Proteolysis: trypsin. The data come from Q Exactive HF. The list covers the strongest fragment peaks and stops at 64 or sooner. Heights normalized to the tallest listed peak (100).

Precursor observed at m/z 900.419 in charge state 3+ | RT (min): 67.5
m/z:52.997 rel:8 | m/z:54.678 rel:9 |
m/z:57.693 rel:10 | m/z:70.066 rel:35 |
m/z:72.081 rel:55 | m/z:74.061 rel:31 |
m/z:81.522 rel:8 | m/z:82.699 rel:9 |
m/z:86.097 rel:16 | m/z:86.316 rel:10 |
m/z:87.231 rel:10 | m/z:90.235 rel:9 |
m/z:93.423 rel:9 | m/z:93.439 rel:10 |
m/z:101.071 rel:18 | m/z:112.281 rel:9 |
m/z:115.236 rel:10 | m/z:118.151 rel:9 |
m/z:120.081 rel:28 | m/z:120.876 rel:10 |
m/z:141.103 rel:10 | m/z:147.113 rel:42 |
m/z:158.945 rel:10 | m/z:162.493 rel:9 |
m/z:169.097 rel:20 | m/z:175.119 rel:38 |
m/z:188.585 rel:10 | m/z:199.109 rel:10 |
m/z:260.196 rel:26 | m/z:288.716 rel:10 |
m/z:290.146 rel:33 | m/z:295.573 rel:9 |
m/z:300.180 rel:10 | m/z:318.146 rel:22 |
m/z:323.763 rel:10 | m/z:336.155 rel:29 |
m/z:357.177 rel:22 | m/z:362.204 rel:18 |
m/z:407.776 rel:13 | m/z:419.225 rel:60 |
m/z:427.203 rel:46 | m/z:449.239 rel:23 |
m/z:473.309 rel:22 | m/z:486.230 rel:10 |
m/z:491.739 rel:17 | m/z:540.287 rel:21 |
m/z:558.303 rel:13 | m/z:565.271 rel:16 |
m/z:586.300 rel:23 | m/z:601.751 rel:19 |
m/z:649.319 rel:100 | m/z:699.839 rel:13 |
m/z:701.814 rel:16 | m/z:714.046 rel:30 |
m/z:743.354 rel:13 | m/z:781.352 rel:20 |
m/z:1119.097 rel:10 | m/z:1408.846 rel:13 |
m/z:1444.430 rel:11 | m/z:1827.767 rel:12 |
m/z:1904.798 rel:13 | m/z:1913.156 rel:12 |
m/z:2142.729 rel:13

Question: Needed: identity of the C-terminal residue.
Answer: Arginine, i.e. R.

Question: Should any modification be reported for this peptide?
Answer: No.

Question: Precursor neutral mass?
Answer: Subtract 1.00728 from the m/z and multiply the result by 3: 2698.235 Da.

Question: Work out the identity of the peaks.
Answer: 175.119 -> y1 +R; 290.146 -> y2 +D; 427.203 -> y3 +H; 540.287 -> y4 +I; 491.739 -> y8^2+; 565.271 -> y9^2+ +F; 649.319 -> y11^2+ +PA; 699.839 -> y12^2+ +T; 336.155 -> b3 +STF; 449.239 -> b4 +I; 586.300 -> b5 +H; 601.751 -> b11^2+; 701.814 -> b13^2+ +VT; 318.146 -> b3-H2O; 558.303 -> a5; 141.103 -> int PA-CO; 169.097 -> int PA; 199.109 -> int TP; 362.204 -> int TFI; 70.066 -> imm. P; 72.081 -> imm. V; 74.061 -> imm. T; 86.097 -> imm. L/I; 101.071 -> imm. Q; 120.081 -> imm. F

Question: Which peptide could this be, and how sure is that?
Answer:
1. STFIHGEEGEDVTPAFGQQEIHDR, 0.99

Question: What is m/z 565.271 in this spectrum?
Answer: m/z 565.271 is identified as y9^2+, representing the last 9 residues (FGQQEIHDR), charge 2+.

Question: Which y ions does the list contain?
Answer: y1, y2, y3, y4, y8, y9, y11 and y12.